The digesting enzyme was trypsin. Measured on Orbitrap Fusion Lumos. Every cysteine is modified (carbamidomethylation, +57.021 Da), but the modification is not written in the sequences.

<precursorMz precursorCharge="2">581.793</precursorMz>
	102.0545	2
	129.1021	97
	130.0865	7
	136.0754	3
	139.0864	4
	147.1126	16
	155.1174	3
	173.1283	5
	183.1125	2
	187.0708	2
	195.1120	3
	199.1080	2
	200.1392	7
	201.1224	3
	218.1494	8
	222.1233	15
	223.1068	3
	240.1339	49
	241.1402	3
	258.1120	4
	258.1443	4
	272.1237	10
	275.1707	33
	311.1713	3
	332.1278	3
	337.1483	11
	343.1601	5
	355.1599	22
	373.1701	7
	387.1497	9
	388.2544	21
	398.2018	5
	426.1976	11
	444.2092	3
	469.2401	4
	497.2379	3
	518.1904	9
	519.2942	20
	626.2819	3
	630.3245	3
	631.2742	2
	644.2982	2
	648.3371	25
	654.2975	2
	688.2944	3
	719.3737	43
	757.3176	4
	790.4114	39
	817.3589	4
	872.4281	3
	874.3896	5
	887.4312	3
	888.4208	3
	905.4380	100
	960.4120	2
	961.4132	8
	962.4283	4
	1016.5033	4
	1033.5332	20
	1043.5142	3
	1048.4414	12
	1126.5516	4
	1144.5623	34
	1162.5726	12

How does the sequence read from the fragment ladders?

The 2+ precursor ion, m/z 581.793, has neutral mass 1161.571 Da.

The y ladder begins at 19.018 (water plus a proton) and is read from the C-terminus:
y1 147.1126: +128.0948 = K
y2 218.1494: +71.0368 = A
y3 275.1707: +57.0213 = G
y4 388.2544: +113.0837 = L/I
y5 519.2942: +131.0398 = M
y6 648.3371: +129.0429 = E
y7 719.3737: +71.0366 = A
y8 790.4114: +71.0377 = A
y9 905.4380: +115.0266 = D
y10 1033.5332: +128.0952 = K
Last y ion to MH+: 129.05 = E

b ions read from the N-terminal end; the starting point is a proton (1.007):
b2 258.1443: +257.1370 = a gap, perhaps E + K, or R + T
b3 373.1701: +115.0258 = D
b4 444.2092: +71.0391 = A

Peptide matched to the spectrum: EKDAAEMLGAK, computed mass 1161.570 Da. Caveat: nothing in these steps tells L from I.

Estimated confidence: 99%
Ions assigned: 905.44 y9; 129.10 y1-H2O; 240.13 b2-H2O; 719.37 y7; 790.41 y8; 275.17 y3; 648.34 y6; 355.16 b3-H2O; 388.25 y4; 519.29 y5; 1033.53 y10; 147.11 y1; 1162.57 parent; 426.20 b4-H2O; 272.12 internal-AAE; 387.15 internal-DAAE; 218.15 y2; 373.17 b3; 130.09 y1-NH3; 200.14 y2-H2O; 1016.50 y10-NH3; 258.14 b2; 757.32 b7-H2O; 332.13 internal-AEM; 630.32 y6-H2O; 444.21 b4; 497.24 b5-H2O; 887.43 y9-H2O; 201.12 y2-NH3; 626.28 b6-H2O; 187.07 internal-DA; 102.05 a1